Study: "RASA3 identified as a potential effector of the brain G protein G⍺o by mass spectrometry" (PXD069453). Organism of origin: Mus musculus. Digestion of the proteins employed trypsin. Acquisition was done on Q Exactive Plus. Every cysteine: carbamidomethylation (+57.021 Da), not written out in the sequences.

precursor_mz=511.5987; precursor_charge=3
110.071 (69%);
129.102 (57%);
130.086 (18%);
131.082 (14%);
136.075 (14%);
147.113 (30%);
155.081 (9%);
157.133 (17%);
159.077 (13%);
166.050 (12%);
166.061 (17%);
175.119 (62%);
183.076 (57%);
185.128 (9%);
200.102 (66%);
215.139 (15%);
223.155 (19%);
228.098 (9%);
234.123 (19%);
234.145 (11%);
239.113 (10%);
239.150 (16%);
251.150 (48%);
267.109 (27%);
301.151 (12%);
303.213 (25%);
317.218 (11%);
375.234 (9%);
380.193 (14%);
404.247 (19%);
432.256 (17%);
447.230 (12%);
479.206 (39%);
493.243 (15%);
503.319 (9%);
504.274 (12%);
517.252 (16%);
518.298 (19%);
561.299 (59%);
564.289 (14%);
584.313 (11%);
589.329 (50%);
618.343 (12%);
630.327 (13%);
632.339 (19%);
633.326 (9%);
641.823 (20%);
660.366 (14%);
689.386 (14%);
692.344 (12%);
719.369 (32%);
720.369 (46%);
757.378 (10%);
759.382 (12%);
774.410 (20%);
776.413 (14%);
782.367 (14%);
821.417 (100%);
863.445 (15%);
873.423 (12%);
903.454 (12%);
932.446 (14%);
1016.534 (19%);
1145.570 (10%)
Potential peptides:
1) LHHELENVEEKR - very high, 99%
Bonds covered: 10 of 11; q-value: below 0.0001; Taxon: Mus musculus
Interpreted peaks:
immonium H 110.07
y1 175.12
y4 561.30
b2 251.15
y2 303.21
y10++ 641.82
y6 774.41
y8 1016.53
a2 223.16
y3 432.26
b4 517.25
y9-H2O++ 564.29
b6++ 380.19
y5 660.37
b6 759.38
y7 903.45
b7 873.42
y6-NH3 757.38
y9 1145.57
Probable co-eluting peptide: HKHIAEVSQEVTR [z=3] - y3 375.23, y4 504.27, y5 632.34, y6 719.37